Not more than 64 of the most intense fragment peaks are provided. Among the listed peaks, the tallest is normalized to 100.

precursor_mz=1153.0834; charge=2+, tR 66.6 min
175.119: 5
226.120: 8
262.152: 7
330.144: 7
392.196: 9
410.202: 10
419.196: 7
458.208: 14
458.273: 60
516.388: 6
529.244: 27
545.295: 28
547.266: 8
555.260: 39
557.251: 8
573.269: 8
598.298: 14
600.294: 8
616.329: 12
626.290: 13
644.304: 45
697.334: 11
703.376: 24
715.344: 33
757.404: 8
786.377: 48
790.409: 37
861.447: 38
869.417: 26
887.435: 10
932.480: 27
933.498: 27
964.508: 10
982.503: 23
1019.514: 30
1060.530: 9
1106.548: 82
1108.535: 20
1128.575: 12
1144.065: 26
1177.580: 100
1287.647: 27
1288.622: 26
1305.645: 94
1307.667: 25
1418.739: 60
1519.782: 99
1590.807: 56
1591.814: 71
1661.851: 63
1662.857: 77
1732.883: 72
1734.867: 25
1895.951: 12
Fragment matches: y13 at 1177.580, y16 at 1519.782, y14 at 1305.645, y12 at 1106.548, y18 13C at 1662.857, y19 at 1732.883, y17 13C at 1591.814, y18 at 1661.851, y15 at 1418.739, y4 at 458.273, y17 at 1590.807, b9 at 786.377, b7 at 644.304, b6-H2O at 555.260, y9 at 861.447, y8 at 790.409, b8 at 715.344, y11 at 1019.514, y14-H2O at 1287.647, y10 at 932.480, y14-NH3 at 1288.622, b10-H2O at 869.417, precursor-H2O^2+ at 1144.065, y7 at 703.376, b11-H2O at 982.503, b7-H2O at 626.290, b12 at 1128.575, y20 at 1895.951, b8-H2O at 697.334, b10 at 887.435, b5 at 410.202, b5-H2O at 392.196, y23-NH3^2+ at 1060.530, b3 at 226.120, b6 at 573.269, y2 at 262.152, int PSYA at 419.196, y1 at 175.119
Candidates, best first:
1) PAGPSYAAATLQASSAASSASPVSR | 0.98
Formula: C97H157N29O36
Monoisotopic mass: 2304.1346 Da
Mass error: +7.7 ppm
Share of listed intensity explained: 85%
Bonds covered: 18 of 24
Measured neutral mass: 2304.152 Da

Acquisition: Source organism: Homo sapiens. Precursor fragmentation: HCD.